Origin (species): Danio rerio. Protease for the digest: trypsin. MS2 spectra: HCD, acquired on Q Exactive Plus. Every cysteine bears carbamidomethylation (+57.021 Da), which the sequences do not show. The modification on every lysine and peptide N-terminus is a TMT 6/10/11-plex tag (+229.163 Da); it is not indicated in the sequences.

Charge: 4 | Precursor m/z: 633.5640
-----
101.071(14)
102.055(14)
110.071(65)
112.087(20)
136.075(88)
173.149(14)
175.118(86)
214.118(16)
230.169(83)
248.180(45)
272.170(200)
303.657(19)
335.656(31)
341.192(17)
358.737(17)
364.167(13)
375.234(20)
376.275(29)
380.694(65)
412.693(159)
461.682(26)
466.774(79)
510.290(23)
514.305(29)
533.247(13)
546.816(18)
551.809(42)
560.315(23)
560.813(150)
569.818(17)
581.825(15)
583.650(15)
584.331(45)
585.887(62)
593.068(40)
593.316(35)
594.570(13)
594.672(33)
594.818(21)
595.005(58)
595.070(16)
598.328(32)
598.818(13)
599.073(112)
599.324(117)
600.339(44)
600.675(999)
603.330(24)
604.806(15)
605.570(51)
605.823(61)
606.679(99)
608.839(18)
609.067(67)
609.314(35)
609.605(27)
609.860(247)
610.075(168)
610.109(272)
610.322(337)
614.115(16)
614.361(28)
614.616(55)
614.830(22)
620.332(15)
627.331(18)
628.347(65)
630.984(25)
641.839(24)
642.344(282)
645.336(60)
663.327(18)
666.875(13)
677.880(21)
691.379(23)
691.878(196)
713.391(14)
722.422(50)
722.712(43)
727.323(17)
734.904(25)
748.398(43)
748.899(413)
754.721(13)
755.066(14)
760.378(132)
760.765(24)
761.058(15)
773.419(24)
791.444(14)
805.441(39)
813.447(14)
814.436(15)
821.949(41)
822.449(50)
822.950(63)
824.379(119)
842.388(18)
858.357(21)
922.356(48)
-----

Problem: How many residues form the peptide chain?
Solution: Peptide length = 17 residues.

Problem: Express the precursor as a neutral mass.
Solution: Evaluating 4 × (m/z − 1.00728) gives 2530.227 Da.

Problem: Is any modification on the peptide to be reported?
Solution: Yes. Mods: oxidation on M15 and phosphorylation on T16.

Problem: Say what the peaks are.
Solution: 175.118 -> y1 +R, 922.356 -> y7, 461.682 -> y7 2+, 358.737 -> b2 2+ +EK, 466.774 -> b4 2+ +TD, 510.290 -> b5 2+ +S, 560.813 -> b6 2+ +T, 642.344 -> b7 2+ +Y, 691.878 -> b8 2+ +V, 748.899 -> b9 2+ +N, 805.441 -> b10 2+ +I, 533.247 -> y4-H3PO4, 335.656 -> y5-H3PO4 2+, 727.323 -> y6-H3PO4, 364.167 -> y6-H3PO4 2+, 824.379 -> y7-H3PO4, 858.357 -> y7-CH4SO, 412.693 -> y7-H3PO4 2+, 551.809 -> b6-H2O 2+, 609.067 -> parent-H3PO4 4+, 101.071 -> imm Q, 102.055 -> imm E, 110.071 -> imm H, 112.087 -> imm R-NH3, 136.075 -> imm Y, 230.169 -> cleaved tag, 609.314 -> parent-H3PO4 4+ 13C

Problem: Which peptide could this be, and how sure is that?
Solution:
1. EKTDSTYVNIPGHQM(+15.99)T(+79.97)R (99%)